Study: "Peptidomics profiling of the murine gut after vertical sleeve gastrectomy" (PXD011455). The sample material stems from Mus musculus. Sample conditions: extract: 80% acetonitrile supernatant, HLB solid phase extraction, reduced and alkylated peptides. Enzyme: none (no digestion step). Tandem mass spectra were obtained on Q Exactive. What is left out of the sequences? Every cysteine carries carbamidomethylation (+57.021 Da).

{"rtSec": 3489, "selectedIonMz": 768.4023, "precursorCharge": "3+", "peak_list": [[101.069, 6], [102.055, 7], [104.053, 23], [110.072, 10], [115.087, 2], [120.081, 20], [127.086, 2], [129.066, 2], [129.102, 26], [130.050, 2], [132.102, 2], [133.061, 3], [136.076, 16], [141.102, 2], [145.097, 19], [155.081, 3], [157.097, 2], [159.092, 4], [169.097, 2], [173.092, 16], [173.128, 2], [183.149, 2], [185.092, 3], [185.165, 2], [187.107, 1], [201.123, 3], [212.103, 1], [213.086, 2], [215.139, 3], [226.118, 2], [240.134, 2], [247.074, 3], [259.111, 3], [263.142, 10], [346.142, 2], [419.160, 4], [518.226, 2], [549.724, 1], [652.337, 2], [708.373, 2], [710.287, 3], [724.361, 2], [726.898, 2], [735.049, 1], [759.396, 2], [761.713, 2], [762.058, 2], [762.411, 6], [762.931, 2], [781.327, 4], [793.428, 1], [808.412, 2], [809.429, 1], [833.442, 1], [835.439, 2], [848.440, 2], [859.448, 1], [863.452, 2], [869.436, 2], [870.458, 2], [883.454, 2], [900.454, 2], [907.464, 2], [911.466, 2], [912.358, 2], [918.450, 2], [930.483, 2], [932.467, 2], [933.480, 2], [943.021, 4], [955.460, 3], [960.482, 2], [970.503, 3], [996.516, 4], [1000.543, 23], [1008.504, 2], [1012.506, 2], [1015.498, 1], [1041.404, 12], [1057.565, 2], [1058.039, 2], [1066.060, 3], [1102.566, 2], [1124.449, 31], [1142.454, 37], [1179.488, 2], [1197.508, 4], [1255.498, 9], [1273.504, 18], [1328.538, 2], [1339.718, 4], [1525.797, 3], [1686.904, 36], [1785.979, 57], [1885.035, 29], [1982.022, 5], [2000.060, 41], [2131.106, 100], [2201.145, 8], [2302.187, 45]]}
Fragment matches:
133.061 y2
870.458 y8
1339.718 y12
726.898 y13++
762.411 y14++
1686.904 y15
1785.979 y16
1885.035 y17
943.021 y17++
2000.060 y18
1000.543 y18++
2131.106 y19
1066.060 y19++
173.092 b2
419.160 b4
518.226 b5
835.439 y15-NH3++
155.081 b2-H2O
708.373 b13-H2O++
145.097 a2
215.139 internal-TL
247.074 internal-MD
346.142 internal-MDV
101.069 imm Q
104.053 imm M
120.081 imm F
136.076 imm Y
Rank 1: TAMDVVYALKRQGRTLYGFGG (prob. 99%)
Modifications: none | Molecular formula: C103H163N29O29S | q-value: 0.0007 | Observed mass: 2302.185 Da | Order taken from the database: T1-A2, K10-G13, R14-F19